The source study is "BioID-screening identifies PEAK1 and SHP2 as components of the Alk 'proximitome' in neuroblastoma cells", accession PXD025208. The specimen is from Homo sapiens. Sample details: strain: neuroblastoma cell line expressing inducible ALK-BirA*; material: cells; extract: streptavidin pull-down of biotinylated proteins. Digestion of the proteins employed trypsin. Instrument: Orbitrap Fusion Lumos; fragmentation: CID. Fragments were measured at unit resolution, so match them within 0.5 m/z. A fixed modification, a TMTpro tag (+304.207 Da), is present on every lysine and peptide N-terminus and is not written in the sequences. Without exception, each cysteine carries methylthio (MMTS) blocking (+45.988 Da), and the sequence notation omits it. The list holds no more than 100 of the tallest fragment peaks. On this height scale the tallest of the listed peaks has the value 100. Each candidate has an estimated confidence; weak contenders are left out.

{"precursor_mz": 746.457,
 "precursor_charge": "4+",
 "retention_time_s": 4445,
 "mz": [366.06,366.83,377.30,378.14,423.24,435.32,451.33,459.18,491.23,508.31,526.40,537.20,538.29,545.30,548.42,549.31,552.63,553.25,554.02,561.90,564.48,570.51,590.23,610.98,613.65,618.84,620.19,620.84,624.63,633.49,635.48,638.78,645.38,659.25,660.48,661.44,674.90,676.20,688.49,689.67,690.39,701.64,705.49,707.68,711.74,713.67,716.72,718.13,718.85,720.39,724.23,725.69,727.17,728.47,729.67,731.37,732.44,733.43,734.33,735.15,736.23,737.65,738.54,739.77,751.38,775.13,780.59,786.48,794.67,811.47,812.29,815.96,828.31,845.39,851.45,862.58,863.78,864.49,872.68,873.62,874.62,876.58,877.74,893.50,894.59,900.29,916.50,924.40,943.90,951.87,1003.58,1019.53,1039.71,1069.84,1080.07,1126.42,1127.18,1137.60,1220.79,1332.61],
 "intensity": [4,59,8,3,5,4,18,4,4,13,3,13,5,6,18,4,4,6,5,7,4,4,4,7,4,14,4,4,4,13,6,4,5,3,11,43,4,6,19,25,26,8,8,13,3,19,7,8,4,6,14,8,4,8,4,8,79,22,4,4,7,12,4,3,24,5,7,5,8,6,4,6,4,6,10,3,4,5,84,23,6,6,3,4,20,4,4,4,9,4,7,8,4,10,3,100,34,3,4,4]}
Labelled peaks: {"y1": 451.33, "y3": 635.48, "y4": 732.44, "y4^2+": 366.83, "b7^2+": 688.49, "b11^2+": 872.68, "b15^2+": 1069.84, "b16^2+": 1126.42, "y4 13C": 733.43}
ID: ALEKEPVPSALPPSLIPPSK (99%)
PTMs: only the fixed ones; Monoisotopic mass: 2981.7987 Da; Explained intensity: 36%; Cleavages seen: 6 of 19; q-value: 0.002; Protein match: Epidermal growth factor receptor substrate 15-like 1 (EPS15L1, Q9UBC2); Protein positions: 194-213; Observed mass: 2981.799 Da